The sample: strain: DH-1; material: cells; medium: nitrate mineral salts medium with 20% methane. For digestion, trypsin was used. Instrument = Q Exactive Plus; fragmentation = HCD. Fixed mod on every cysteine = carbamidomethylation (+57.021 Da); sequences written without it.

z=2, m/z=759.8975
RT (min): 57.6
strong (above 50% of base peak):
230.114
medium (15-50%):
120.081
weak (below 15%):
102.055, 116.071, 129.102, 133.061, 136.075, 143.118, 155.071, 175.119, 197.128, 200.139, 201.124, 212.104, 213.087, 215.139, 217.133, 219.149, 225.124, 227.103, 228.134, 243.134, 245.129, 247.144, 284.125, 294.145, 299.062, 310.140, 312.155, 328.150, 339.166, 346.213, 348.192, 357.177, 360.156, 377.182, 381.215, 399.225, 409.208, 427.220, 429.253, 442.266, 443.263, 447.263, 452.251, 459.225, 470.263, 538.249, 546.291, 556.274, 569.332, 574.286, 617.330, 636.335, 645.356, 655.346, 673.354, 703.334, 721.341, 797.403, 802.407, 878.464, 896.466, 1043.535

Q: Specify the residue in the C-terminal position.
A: It is asparagine (N).

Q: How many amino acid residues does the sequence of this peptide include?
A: 13 amino acid residues.

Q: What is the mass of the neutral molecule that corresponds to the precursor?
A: From (m/z − 1.00728) × 2 we get 1517.780 Da.

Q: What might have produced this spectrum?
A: ELNLPETVFVFPN - 99%

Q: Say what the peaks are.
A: 133.061 is y1; 230.114 is y2; 377.182 is y3; 243.134 is b2; 357.177 is b3; 470.263 is b4; 797.403 is b7; 896.466 is b8; 1043.535 is b9; 212.104 is y2-H2O; 213.087 is y2-NH3; 360.156 is y3-NH3; 459.225 is y4-NH3; 225.124 is b2-H2O; 339.166 is b3-H2O; 452.251 is b4-H2O; 878.464 is b8-H2O; 102.055 is a1; 215.139 is a2; 442.266 is a4; 200.139 is internal LN-CO; 201.124 is internal TV; 217.133 is internal FP-CO; 219.149 is internal VF-CO; 227.103 is internal PE; 228.134 is internal LN; 245.129 is internal FP; 247.144 is internal VF; 310.140 is internal PET-H2O; 328.150 is internal PET; 346.213 is internal VFV; 348.192 is internal TVF; 427.220 is internal PETV; 447.263 is internal TVFV; 574.286 is internal PETVF; 673.354 is internal PETVFV; 120.081 is imm. F

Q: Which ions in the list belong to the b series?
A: b2, b3, b4, b7, b8 and b9.

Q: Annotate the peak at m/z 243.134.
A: m/z 243.134 corresponds to b2, i.e. the first 2 residues (EL), charge 1+.